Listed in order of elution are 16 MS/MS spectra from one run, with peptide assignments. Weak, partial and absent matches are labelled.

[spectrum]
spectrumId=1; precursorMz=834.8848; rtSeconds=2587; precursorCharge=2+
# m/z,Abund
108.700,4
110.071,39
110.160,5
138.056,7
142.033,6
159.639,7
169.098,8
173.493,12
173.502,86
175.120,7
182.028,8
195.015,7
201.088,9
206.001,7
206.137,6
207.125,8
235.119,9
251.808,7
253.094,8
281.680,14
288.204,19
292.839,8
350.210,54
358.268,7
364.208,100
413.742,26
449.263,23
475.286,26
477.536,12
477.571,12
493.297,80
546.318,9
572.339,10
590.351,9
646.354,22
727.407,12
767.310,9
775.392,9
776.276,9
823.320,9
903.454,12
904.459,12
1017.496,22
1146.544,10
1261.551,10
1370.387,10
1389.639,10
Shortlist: no reliable match
Precursor neutral mass: 1667.755 Da

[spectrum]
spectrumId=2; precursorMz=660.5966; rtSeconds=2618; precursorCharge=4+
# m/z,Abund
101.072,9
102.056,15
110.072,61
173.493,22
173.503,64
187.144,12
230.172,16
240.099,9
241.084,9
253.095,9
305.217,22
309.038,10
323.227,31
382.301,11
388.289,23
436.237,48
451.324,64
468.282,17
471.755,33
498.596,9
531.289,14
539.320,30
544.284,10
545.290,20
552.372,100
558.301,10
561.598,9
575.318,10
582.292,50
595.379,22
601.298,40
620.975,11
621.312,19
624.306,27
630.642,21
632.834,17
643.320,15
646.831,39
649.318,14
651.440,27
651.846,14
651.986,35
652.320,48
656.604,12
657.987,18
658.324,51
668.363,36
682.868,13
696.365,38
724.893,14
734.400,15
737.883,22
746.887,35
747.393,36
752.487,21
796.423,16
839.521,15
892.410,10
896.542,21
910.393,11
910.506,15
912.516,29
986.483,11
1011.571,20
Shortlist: {"[TMTpro]-YAEQQDEEEK[TMTpro]GEGSK[TMTpro]": "70%"}
Precursor neutral mass: 2638.357 Da
What each peak is: y1+ (451.324), y3+ (595.379), b1+ (468.282), b2+ (539.320), b3+ (668.363), b4+ (796.423), immonium Q (101.072), immonium E (102.056), cleaved tag (305.217)

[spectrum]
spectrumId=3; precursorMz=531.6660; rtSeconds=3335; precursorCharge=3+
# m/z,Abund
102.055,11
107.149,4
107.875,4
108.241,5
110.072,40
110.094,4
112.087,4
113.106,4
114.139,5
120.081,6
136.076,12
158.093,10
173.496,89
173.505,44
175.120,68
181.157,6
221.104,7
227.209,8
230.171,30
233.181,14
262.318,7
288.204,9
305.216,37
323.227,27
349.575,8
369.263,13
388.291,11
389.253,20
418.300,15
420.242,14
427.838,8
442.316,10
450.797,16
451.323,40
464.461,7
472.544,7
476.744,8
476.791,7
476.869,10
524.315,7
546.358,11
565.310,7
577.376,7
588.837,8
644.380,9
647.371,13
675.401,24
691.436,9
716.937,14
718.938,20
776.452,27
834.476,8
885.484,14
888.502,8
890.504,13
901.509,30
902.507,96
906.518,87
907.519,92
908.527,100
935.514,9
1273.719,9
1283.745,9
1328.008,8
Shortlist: no peptide assigned
Precursor neutral mass: 1591.976 Da

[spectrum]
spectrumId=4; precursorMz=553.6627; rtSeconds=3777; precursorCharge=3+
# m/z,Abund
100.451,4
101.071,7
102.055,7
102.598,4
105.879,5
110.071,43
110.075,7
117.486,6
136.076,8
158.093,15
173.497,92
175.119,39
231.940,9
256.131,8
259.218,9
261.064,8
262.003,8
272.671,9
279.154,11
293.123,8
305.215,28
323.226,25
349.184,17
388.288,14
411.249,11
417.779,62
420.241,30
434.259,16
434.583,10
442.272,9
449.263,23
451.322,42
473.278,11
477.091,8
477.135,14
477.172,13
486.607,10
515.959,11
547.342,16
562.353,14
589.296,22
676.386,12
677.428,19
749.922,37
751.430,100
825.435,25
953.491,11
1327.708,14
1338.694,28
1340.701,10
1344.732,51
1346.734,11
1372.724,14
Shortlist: {"[TMTpro]-ELYDAGVK[TMTpro]R": "70%"}
Precursor neutral mass: 1657.966 Da
What each peak is: y1+ (175.119), y5++ (417.779), b1+ (434.259), b2+ (547.342), b4+ (825.435), b6+ (953.491), y1-NH3+ (158.093), immonium E (102.055), immonium Y (136.076), cleaved tag (305.215)

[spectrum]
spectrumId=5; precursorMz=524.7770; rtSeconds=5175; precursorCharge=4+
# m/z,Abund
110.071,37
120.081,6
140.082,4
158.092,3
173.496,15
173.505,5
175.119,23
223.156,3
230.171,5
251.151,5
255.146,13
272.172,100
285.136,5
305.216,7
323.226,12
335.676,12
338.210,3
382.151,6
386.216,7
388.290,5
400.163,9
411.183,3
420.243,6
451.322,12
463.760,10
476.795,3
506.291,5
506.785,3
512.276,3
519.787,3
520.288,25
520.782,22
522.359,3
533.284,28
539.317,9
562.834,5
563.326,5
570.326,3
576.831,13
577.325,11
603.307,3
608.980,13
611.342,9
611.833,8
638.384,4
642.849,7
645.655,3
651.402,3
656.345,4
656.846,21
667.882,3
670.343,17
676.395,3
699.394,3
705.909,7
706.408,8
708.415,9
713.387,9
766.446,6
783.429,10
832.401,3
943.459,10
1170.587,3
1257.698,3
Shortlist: not identified
Precursor neutral mass: 2095.079 Da

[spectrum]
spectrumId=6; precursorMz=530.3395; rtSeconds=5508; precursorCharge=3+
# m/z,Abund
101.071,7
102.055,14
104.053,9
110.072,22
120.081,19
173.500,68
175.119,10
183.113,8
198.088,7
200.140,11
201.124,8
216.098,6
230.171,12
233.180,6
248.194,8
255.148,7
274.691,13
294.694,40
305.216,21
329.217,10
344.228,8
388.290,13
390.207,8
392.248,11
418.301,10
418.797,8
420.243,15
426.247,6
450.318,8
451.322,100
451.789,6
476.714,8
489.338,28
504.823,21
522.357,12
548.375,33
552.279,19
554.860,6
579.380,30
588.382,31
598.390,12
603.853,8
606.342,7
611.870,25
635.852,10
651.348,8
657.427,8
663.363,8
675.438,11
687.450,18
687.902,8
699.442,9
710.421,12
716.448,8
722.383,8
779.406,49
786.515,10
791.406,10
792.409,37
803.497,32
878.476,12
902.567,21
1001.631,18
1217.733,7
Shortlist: {"[Acetyl]-TGAK[TMTpro]VVVHK[TMTpro]": "45%"}
Precursor neutral mass: 1587.997 Da
What each peak is: y1+ (451.322), y2+ (588.382), y2++ (294.694), y3+ (687.450), y3++ (344.228), y4+ (786.515), b5+ (803.497), b6+ (902.567), b6++ (451.789), b7+ (1001.631), immonium H (110.072), cleaved tag (305.216)

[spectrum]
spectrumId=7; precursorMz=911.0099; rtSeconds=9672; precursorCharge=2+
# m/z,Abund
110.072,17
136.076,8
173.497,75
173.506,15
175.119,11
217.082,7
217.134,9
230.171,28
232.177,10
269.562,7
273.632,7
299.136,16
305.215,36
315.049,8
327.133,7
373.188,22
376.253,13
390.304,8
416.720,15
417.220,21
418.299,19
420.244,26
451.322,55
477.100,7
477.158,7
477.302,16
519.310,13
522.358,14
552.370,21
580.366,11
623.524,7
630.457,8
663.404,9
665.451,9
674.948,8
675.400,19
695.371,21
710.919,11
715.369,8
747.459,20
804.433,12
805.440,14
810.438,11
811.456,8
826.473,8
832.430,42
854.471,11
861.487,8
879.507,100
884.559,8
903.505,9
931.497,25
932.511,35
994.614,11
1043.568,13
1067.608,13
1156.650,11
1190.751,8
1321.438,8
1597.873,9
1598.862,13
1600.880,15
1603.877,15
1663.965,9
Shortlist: unidentified
Precursor neutral mass: 1820.005 Da

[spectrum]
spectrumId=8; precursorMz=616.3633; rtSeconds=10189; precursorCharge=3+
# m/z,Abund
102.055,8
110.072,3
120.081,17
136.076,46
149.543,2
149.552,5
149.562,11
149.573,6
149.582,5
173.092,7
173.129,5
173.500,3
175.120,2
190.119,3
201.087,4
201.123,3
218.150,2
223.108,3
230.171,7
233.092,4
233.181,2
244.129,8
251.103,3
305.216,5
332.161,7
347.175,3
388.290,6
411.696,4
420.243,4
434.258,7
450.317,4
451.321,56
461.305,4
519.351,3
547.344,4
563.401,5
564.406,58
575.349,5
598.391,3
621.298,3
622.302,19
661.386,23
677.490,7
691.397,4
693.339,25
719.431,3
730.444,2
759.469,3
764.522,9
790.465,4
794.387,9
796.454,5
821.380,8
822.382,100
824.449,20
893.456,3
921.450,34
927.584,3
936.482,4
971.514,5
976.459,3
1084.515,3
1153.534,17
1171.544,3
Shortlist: unknown
Precursor neutral mass: 1846.068 Da
Seems to contain ions of: [TMTpro]-DSDAEVYSIIK[TMTpro] (3+, m/z 616.68): y1+ (451.321), y2+ (564.406), b3+ (622.302), y3+ (677.490), b4+ (693.339), y4+ (764.522), b5+ (822.382), b6+ (921.450), y5+ (927.584), b7+ (1084.515), b8+ (1171.544)

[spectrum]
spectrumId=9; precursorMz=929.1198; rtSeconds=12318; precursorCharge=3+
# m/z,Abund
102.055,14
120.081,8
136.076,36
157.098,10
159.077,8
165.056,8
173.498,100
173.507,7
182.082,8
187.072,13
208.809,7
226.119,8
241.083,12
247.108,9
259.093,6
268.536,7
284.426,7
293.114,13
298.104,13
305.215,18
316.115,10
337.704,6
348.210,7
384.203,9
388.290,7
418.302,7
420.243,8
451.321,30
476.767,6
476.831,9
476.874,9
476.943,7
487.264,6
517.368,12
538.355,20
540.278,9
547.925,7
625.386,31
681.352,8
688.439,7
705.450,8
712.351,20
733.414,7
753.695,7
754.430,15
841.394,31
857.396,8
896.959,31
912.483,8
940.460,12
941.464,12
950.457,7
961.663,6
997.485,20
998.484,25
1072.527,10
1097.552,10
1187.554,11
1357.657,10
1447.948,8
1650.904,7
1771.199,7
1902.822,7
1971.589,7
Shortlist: unidentified
Precursor neutral mass: 2784.338 Da

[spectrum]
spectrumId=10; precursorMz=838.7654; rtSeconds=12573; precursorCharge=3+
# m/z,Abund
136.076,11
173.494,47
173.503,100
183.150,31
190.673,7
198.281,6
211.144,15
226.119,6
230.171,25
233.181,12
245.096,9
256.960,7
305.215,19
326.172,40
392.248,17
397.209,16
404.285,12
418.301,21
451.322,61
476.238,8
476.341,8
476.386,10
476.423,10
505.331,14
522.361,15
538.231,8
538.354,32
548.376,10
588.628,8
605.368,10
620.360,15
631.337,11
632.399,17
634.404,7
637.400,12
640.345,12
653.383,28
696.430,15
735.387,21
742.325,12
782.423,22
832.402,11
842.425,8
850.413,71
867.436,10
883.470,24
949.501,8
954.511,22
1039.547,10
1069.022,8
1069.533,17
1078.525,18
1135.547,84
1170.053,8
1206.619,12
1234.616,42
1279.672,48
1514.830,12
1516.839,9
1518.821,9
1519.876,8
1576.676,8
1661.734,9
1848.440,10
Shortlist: unassigned
Precursor neutral mass: 2513.274 Da
Seems to contain ions of: [TMTpro]-SLDDDLDGVPLDATEDSK[TMTpro] (3+, m/z 838.43): y1+ (451.322), b2+ (505.331), y2+ (538.354), b3+ (620.360), y3+ (653.383), b4+ (735.387), y4+ (782.423), b5+ (850.413), y5+ (883.470), y6+ (954.511), y7+ (1069.533), b7+ (1078.525), b8+ (1135.547), b9+ (1234.616), y9+ (1279.672)

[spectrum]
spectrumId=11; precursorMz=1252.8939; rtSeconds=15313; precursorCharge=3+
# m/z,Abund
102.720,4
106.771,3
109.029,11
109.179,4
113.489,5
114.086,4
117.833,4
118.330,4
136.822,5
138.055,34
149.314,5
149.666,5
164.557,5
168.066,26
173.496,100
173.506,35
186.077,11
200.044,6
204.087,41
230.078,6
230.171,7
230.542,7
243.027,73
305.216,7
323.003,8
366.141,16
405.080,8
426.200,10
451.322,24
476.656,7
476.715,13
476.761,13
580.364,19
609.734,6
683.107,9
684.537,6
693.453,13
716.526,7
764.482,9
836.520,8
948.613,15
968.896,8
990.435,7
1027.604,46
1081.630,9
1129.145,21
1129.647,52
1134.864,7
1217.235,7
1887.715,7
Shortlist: unknown
Precursor neutral mass: 3755.660 Da

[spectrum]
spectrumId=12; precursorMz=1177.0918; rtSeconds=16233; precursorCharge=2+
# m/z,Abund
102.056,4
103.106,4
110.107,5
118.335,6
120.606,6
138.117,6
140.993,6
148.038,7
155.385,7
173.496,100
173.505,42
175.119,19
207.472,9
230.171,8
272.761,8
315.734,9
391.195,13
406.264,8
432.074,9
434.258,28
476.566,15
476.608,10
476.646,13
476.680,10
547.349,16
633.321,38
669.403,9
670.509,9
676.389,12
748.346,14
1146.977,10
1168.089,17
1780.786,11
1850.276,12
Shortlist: unknown
Precursor neutral mass: 2352.169 Da

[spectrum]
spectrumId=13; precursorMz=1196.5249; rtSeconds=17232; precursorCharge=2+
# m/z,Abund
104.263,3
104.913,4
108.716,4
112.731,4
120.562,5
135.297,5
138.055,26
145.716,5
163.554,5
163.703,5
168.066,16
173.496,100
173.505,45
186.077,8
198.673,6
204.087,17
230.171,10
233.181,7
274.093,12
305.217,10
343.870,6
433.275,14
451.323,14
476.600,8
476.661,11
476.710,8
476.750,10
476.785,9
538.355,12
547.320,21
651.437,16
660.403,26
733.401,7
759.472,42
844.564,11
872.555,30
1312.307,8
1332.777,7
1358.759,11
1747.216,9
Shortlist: none found
Precursor neutral mass: 2391.035 Da
Seems to contain ions of: [TMTpro]-QNIVLPPDDK[TMTpro]GELDLPLENLDLSK[TMTpro] (3+, m/z 1196.68): y1+ (451.323), y2+ (538.355), b2+ (547.320), y3+ (651.437), b3+ (660.403), b4+ (759.472), b5+ (872.555), y9+ (1332.777)

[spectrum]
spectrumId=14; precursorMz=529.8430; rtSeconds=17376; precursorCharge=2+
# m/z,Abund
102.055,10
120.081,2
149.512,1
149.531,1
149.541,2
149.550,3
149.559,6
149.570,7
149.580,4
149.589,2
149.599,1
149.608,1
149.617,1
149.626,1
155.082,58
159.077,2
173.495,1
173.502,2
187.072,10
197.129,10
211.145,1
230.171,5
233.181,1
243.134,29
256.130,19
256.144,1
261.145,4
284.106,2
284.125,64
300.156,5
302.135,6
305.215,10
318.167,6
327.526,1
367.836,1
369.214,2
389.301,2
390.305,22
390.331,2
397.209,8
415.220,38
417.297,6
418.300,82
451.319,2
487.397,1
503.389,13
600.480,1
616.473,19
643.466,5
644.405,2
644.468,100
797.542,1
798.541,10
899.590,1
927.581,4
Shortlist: none found
Precursor neutral mass: 1057.671 Da

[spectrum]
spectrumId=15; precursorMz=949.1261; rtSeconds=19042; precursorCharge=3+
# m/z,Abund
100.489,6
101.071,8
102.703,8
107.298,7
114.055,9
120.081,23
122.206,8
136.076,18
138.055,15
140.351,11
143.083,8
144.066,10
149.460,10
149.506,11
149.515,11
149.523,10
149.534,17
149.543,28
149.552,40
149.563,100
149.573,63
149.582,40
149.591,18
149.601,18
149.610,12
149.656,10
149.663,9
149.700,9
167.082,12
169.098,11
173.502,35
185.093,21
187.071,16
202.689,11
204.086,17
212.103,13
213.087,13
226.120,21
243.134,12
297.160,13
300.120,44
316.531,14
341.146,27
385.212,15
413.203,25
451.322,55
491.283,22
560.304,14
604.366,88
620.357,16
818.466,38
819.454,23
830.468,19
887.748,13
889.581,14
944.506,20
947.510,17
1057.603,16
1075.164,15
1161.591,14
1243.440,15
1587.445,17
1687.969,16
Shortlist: not identified
Precursor neutral mass: 2844.356 Da

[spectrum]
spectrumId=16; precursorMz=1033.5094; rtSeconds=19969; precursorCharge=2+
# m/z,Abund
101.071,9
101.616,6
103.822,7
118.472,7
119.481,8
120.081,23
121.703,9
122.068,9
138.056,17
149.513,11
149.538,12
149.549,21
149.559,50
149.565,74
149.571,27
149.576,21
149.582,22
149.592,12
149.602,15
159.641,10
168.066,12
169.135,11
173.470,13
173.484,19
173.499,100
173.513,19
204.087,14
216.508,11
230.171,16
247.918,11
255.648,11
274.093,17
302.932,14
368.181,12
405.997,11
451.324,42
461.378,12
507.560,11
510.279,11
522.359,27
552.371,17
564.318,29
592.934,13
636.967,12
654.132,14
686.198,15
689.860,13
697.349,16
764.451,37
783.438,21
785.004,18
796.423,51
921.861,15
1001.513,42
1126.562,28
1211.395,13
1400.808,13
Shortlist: not identified
Precursor neutral mass: 2065.004 Da

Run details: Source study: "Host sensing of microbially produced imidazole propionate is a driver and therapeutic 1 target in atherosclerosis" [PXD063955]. The sample material stems from Mus musculus. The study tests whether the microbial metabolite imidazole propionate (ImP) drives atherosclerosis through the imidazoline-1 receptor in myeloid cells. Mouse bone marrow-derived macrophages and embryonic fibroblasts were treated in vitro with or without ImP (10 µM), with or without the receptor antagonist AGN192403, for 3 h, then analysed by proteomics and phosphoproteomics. Cells lysed in 2% SDS/TCEP buffer with protease and phosphatase inhibitors, boiled, clarified; protein digested and analysed by LC-MS/MS on an Orbitrap Fusion, likely isobaric-labelled multiplexes with peptide fractions. Protease for the digest: trypsin. The fragmentation method was HCD, and the measurements were made on Orbitrap Fusion.